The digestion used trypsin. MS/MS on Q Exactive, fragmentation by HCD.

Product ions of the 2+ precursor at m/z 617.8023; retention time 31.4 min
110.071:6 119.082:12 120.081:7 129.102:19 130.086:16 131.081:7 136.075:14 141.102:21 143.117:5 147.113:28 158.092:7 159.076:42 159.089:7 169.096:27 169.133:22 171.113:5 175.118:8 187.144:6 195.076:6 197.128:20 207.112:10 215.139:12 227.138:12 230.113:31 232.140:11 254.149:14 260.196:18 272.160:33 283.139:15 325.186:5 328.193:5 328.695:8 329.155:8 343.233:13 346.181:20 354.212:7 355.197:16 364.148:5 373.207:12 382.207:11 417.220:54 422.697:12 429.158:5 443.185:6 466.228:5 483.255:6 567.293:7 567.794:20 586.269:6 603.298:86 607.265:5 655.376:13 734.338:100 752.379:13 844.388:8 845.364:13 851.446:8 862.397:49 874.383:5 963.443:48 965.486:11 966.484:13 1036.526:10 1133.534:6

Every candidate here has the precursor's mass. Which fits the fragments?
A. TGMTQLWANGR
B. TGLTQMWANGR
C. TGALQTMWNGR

B, i.e. TGLTQMWANGR.

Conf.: confident, 99%
Marked peaks: y6 at 734.338, y5 at 603.298, y4 at 417.220, y7 at 862.397, y8 at 963.443, b2 at 159.076, b3 at 272.160, int TQ at 230.113, y3 at 346.181, b4-H2O at 355.197, b3-H2O at 254.149, y7-NH3 at 845.364, b4 at 373.207, int LT at 215.139, y2 at 232.140, y3-NH3 at 329.155, y1 at 175.118, a2 at 131.081, y1-NH3 at 158.092, imm. W at 159.089, y5-NH3 at 586.269, int LT-CO at 187.144, b5-H2O at 483.255, int GL-CO at 143.117, int GL at 171.113
Further peaks fit a co-eluting peptide: VPANVESFEIK [z=2] - y1 at 147.113, b2 at 197.128, y2 at 260.196, b4 at 382.207, y6 at 752.379, y7 at 851.446, y8 at 965.486, y9 at 1036.526